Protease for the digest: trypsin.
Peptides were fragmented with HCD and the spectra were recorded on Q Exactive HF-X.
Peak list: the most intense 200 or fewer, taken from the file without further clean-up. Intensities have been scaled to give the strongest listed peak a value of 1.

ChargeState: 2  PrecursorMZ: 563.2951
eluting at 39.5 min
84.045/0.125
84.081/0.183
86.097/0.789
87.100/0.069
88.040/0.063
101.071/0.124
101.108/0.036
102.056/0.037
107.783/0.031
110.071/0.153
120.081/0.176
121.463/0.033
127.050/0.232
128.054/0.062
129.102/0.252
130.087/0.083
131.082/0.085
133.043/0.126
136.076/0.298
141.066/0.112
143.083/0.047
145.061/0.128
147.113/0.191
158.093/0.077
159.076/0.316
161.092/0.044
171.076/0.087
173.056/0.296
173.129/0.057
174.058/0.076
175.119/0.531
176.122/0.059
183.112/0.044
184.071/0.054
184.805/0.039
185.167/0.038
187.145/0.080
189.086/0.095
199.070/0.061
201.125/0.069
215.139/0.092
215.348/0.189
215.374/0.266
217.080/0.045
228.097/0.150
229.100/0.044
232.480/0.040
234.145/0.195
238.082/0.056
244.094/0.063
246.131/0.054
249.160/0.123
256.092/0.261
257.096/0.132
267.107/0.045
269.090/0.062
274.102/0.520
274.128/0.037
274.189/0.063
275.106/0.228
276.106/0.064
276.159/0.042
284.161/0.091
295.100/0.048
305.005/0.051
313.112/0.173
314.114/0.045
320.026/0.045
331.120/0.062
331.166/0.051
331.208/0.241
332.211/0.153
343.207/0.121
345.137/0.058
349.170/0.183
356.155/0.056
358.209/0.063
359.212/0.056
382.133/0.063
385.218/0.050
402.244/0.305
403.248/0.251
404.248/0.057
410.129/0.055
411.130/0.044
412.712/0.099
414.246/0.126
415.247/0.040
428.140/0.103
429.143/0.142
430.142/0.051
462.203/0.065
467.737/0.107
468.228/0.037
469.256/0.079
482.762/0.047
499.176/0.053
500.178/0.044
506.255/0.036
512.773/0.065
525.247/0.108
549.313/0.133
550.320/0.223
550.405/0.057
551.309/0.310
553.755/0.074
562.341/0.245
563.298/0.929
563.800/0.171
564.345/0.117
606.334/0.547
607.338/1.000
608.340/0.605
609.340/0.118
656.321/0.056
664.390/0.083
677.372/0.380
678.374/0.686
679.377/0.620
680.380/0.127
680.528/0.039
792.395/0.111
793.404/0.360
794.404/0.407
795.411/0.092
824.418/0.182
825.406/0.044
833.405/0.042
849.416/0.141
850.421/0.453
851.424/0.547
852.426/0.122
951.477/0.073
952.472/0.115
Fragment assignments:
Imm-L/I 86.097
Imm-L/I iso1 87.100
Imm-H 110.071
Imm-C(cam) 133.043
y1-NH3 158.093
a2 161.092
b2-H2O 171.076
y1 175.119
y1 iso1 176.122
b2 189.086
y5++ 276.159
b3-H2O 284.161
y3 343.207
y7++ 412.712
y4 414.246
y4 iso1 415.247
b4 462.203
y8++ 469.256
y9++ 512.773
y5 551.309
p++ 563.298
p++ iso1 563.800
y6 664.390
y7 824.418
b9 951.477
Suggested sequence: TSIC(+57.02)LHAPAR (99%)
Formula: C47H80N16O14S | Intensity explained: 22% | Bond coverage: 8 of 9 | Observed mass: 1124.576 Da | Residues whose order the peaks leave open: P8-A9